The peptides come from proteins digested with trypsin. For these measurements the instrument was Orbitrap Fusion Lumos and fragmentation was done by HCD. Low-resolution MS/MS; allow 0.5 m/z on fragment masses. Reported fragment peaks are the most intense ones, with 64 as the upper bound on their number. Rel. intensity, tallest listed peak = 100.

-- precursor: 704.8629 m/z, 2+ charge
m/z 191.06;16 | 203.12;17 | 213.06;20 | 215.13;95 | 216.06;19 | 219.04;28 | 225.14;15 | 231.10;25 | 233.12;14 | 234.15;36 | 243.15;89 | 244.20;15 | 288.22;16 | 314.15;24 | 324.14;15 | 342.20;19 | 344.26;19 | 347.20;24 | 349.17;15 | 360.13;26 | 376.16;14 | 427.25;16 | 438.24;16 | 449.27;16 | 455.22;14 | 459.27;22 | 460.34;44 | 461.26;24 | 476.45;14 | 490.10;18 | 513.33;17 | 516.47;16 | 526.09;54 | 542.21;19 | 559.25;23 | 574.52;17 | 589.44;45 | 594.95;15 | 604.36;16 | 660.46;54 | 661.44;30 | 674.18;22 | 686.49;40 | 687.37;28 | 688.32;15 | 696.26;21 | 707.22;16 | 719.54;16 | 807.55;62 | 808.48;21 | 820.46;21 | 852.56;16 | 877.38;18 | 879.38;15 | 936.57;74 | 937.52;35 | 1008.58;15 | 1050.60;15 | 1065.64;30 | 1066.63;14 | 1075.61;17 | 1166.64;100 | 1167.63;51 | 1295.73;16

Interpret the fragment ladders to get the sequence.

The uncharged mass of the precursor at m/z 704.8629 (2+) is 1407.711 Da.

y ladder, starting at 19.018 for water plus a proton, read from the C-terminus:
y2 234.15: +215.13 = a gap, perhaps K/Q + S, or N + T
y3 347.20: +113.05 = L/I
y4 460.34: +113.14 = L/I
y5 589.44: +129.10 = E
y6 660.46: +71.02 = A
y7 807.55: +147.09 = F
y8 936.57: +129.02 = E
y9 1065.64: +129.07 = E
y10 1166.64: +101.00 = T
y11 1295.73: +129.09 = E
Step from the final y ion to the whole peptide (MH+): 112.99 = L/I

b ladder, read from the N-terminal end, beginning with a proton (1.007):
b2 243.15: +242.14 = a gap, perhaps E + L/I, or K/Q + N
b3 344.26: +101.11 = T
b? 820.46: +476.20 = unidentified residues

What the steps support is LETEEFAELL(215.13 Da); they leave the rest open. Any L could be I.

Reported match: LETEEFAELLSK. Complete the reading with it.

- SK: calculated 215.127, observed 215.13
Total: 1407.713 Da calculated, 1407.711 Da from the precursor.

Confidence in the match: 99%
Ions assigned: 1166.64 -> y10, 215.13 -> a2, 243.15 -> b2, 936.57 -> y8, 807.55 -> y7, 660.46 -> y6, 1167.63 -> y10 13C, 589.44 -> y5, 460.34 -> y4, 234.15 -> y2, 937.52 -> y8 13C, 661.44 -> y6 13C, 1065.64 -> y9, 347.20 -> y3, 808.48 -> y7 13C, 820.46 -> b7, 344.26 -> b3, 1295.73 -> y11, 225.14 -> b2-H2O, 455.22 -> b4-H2O, 1066.63 -> y9 13C